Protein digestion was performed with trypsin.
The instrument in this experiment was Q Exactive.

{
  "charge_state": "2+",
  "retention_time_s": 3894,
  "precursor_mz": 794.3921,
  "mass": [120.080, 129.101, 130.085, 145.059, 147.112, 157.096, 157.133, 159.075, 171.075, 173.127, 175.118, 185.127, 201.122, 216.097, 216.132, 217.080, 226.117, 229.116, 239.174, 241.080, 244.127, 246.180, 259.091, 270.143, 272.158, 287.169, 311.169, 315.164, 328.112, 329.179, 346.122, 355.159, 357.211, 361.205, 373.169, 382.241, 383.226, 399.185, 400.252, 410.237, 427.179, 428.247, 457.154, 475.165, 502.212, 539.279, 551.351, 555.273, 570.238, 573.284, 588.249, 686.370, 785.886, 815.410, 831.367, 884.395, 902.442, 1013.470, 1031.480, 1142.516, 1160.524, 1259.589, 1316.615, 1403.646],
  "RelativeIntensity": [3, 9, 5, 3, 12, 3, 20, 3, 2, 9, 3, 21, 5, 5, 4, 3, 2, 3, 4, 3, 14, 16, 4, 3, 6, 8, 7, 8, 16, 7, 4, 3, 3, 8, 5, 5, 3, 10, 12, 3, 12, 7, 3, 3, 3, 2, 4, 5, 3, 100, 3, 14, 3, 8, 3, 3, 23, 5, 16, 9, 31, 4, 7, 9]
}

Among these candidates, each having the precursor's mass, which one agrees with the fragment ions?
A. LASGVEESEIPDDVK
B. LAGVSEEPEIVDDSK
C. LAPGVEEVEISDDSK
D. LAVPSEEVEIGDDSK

(A)

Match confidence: confident
Matched peaks: 129.101 [y1-H2O] | 130.085 [y1-NH3] | 145.059 [SG internal] | 147.112 [y1] | 157.096 [GV internal] | 157.133 [a2] | 159.075 [AS internal] | 185.127 [b2] | 201.122 [VE-CO internal] | 216.097 [ASG internal] | 217.080 [ES internal] | 226.117 [SGV-H2O internal] | 229.116 [VE internal] | 241.080 [EE-H2O internal] | 244.127 [SGV internal] | 246.180 [y2] | 259.091 [EE internal] | 272.158 [b3] | 311.169 [b4-H2O] | 315.164 [ASGV internal] | 328.112 [PDD internal] | 329.179 [b4] | 346.122 [EES internal] | 361.205 [y3] | 373.169 [SGVE internal] | 400.252 [a5] | 410.237 [b5-H2O] | 427.179 [PDDV internal] | 428.247 [b5] | 475.165 [EESE internal] | 539.279 [b6-H2O] | 555.273 [y5-H2O] | 573.284 [y5] | 686.370 [y6] | 815.410 [y7] | 884.395 [b9-H2O] | 902.442 [y8] | 1013.470 [y9-H2O] | 1031.480 [y9] | 1142.516 [y10-H2O] | 1160.524 [y10] | 1259.589 [y11] | 1316.615 [y12] | 1403.646 [y13]